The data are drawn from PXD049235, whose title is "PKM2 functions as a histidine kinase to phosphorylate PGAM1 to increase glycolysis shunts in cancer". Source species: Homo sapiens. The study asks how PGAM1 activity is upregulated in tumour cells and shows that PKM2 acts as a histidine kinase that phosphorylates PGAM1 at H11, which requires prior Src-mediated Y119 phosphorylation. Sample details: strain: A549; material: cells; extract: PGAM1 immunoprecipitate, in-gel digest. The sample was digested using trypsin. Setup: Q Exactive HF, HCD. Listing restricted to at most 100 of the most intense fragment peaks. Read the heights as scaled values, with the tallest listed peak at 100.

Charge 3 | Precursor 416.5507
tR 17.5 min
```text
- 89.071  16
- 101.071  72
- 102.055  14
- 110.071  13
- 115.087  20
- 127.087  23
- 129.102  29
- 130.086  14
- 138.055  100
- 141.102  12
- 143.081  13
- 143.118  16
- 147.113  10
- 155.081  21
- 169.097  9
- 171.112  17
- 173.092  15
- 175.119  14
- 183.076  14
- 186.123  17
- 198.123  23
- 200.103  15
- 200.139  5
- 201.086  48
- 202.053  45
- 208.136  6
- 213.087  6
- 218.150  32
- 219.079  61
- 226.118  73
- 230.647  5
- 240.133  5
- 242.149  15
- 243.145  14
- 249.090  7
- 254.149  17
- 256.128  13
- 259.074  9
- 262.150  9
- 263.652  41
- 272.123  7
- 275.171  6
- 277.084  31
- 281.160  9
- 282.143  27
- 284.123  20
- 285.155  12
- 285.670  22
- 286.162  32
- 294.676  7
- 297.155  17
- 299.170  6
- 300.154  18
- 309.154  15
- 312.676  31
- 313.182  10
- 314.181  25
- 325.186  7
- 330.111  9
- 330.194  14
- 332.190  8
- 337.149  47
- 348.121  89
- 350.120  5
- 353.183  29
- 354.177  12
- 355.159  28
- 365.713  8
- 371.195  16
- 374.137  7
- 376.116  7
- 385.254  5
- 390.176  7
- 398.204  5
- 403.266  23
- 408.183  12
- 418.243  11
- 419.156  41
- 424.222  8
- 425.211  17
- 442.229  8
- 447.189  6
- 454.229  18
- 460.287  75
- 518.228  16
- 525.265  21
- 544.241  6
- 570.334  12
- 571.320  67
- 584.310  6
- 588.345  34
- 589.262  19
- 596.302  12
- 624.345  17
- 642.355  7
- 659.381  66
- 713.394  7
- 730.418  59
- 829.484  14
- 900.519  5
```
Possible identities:
  AM[Oxidation]EAVAAQGK[Carbamidomethyl]AK	75%
Observed mass: 1246.630 Da
Matched peaks:
* 147.113 = y1+
* 218.150 = y2+
* 403.266 = y3+
* 460.287 = y4+
* 230.647 = y4++
* 588.345 = y5+
* 294.676 = y5++
* 659.381 = y6+
* 330.194 = y6++
* 730.418 = y7+
* 365.713 = y7++
* 829.484 = y8+
* 900.519 = y9+
* 219.079 = b2+
* 348.121 = b3+
* 419.156 = b4+
* 518.228 = b5+
* 589.262 = b6+
* 129.102 = y1-H2O+
* 130.086 = y1-NH3+
* 200.139 = y2-H2O+
* 385.254 = y3-H2O+
* 571.320 = y5-NH3+
* 286.162 = y5-NH3++
* 642.355 = y6-NH3+
* 713.394 = y7-NH3+
* 155.081 = b2-CH4SO+
* 284.123 = b3-CH4SO+
* 330.111 = b3-H2O+
* 355.159 = b4-CH4SO+
* 454.229 = b5-CH4SO+
* 525.265 = b6-CH4SO+
* 596.302 = b7-CH4SO+
* 242.149 = internal AVA
* 282.143 = internal EAV-H2O
* 300.154 = internal EAV
* 314.181 = internal GK[Carbamidomethyl]A
* 447.189 = internal M[Oxidation]EAV
* 101.071 = Q immonium
* 102.055 = E immonium